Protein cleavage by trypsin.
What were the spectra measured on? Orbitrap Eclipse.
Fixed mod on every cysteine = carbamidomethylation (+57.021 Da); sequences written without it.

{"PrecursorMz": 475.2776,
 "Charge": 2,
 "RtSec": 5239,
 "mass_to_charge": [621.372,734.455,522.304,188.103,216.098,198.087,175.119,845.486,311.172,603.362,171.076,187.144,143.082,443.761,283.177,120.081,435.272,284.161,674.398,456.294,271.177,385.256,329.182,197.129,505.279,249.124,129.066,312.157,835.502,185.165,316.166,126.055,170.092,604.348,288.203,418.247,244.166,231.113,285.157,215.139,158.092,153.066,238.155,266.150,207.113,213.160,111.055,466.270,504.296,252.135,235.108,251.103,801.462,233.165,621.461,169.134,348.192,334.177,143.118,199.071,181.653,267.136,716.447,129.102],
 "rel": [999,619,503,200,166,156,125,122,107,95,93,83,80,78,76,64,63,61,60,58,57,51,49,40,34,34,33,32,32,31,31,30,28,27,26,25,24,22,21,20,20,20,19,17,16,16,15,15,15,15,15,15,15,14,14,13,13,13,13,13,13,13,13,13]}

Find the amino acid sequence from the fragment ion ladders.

At charge 2+, a precursor m/z of 475.2776 gives a neutral mass of 948.541 Da.

y series (read from the C-terminus; start 19.018, water plus a proton):
y1 175.119: +156.101 = R
y2 288.203: +113.084 = L/I
y3 435.272: +147.069 = F
y4 522.304: +87.032 = S
y5 621.372: +99.068 = V
y6 734.455: +113.083 = L/I
y7 835.502: +101.047 = T
From the final y ion to the whole peptide (MH+): 114.05 = N

Reading the b ions from the N-terminus, with a proton (1.007) as the start:
b2 216.098: +215.091 = a gap that fits N + T, or Q + S (order open)
b3 329.182: +113.084 = L/I

This spectrum was matched to NTIVSFLR, which has a computed mass of 948.539 Da. The ladders do not distinguish L from I.

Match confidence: 0.99
Marked peaks: 120.081 imm. F; 158.092 y1-NH3; 175.119 y1; 185.165 internal-IV-CO; 187.144 internal-TI-CO; 188.103 a2; 197.129 internal-TI-H2O; 198.087 b2-H2O; 199.071 b2-NH3; 207.113 internal-SF-CO; 213.160 internal-IV; 215.139 internal-TI; 216.098 b2; 235.108 internal-SF; 271.177 y2-NH3; 288.203 y2; 311.172 b3-H2O; 312.157 b3-NH3; 316.166 internal-VSF-H2O; 329.182 b3; 334.177 internal-VSF; 348.192 internal-SFL; 418.247 y3-NH3; 435.272 y3; 466.270 parent-H2O^2; 504.296 y4-H2O; 505.279 y4-NH3; 522.304 y4; 603.362 y5-H2O; 604.348 y5-NH3; 621.372 y5; 716.447 y6-H2O; 734.455 y6; 835.502 y7